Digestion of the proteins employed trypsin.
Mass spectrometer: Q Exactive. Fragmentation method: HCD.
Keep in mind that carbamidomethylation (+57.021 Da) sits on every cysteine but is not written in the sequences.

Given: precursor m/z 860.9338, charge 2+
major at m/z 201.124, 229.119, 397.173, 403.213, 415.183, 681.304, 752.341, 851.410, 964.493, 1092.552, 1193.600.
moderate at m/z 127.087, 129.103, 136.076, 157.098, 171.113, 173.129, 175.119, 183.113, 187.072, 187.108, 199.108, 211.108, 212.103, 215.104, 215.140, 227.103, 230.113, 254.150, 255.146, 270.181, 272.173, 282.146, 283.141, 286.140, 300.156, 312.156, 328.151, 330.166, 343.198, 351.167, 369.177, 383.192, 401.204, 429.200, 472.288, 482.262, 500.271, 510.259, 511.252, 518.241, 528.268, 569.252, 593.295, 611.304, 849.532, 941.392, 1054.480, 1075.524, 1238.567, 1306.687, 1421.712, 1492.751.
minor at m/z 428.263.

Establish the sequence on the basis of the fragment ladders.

The precursor's neutral mass is 1719.853 Da, given m/z 860.9338 and charge 2+.

y series from the C-terminal end, starting value H2O + H+ (19.018):
y1 175.119: +156.101 = R
y2 272.173: +97.054 = P
y3 403.213: +131.040 = M
y4 518.241: +115.028 = D
y5 681.304: +163.063 = Y
y6 752.341: +71.037 = A
y7 851.410: +99.069 = V
y8 964.493: +113.083 = L/I
y9 1092.552: +128.059 = Q
y10 1193.600: +101.048 = T
y11 1306.687: +113.087 = L/I
y12 1421.712: +115.025 = D
y13 1492.751: +71.039 = A
Delta mass, final y ion to intact peptide (MH+): 228.11 = possibly D + L/I, or E + V, or M + P (order not shown)

b series, reading in from the N-terminus, initial value a proton (1.007):
b2 229.119: +228.112 = possibly D + L/I, or E + V, or M + P (order not shown)
b3 300.156: +71.037 = A
b4 415.183: +115.027 = D
b5 528.268: +113.085 = L/I

From these steps alone: [228.112 Da]ADLTQLVAYDMPR. Mass does not tell L from I, so L stands for either.

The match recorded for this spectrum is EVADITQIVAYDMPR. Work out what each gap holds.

The gap of 228.112 is EV, calculated 228.111.
The whole peptide comes to 1719.850 Da, against 1719.853 measured.

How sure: 99%
Annotated peaks: 175.119 [y1], 272.173 [y2], 403.213 [y3], 518.241 [y4], 681.304 [y5], 752.341 [y6], 851.410 [y7], 964.493 [y8], 1092.552 [y9], 1193.600 [y10], 1306.687 [y11], 1421.712 [y12], 1492.751 [y13], 229.119 [b2], 300.156 [b3], 415.183 [b4], 528.268 [b5], 255.146 [y2-NH3], 1075.524 [y9-NH3], 211.108 [b2-H2O], 282.146 [b3-H2O], 397.173 [b4-H2O], 510.259 [b5-H2O], 611.304 [b6-H2O], 201.124 [a2], 500.271 [a5], 171.113 [internal VA], 187.072 [internal AD], 212.103 [internal TQ-H2O], 215.140 [internal IT], 230.113 [internal TQ], 286.140 [internal VAD], 312.156 [internal DIT-H2O], 330.166 [internal DIT], 343.198 [internal ITQ], 401.204 [internal ADIT], 136.076 [immonium Y]